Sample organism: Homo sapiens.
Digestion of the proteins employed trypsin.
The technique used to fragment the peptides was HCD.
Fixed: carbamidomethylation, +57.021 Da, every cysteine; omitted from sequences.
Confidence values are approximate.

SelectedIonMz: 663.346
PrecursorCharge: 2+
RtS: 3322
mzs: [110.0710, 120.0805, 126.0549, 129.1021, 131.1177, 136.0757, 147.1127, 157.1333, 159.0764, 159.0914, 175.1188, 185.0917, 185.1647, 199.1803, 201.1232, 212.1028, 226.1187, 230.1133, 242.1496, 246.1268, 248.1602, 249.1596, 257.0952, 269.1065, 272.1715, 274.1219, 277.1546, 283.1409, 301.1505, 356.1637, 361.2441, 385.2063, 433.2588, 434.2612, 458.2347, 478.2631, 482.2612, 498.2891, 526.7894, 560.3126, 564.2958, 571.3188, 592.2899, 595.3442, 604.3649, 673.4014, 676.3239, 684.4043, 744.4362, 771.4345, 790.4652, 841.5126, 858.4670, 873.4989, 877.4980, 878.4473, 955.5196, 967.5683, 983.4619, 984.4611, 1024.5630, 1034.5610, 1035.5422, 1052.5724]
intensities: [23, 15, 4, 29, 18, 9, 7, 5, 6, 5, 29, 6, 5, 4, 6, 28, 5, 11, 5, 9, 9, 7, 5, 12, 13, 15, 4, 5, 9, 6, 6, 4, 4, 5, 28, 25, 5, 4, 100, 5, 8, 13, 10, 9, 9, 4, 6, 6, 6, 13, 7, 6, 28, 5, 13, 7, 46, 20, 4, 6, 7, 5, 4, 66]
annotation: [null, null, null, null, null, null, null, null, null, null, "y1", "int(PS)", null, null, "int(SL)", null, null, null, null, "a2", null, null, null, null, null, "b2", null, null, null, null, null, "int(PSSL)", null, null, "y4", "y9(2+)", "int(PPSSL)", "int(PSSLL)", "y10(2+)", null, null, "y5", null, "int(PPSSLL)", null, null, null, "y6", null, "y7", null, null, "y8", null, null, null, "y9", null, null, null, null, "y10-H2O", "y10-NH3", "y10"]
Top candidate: ICPPSSLLPADR, probability 99%
Chemical formula: C57H96N16O18S; Theoretical neutral mass: 1324.6809 Da; Intensity explained: 52%; Precursor neutral mass: 1324.677 Da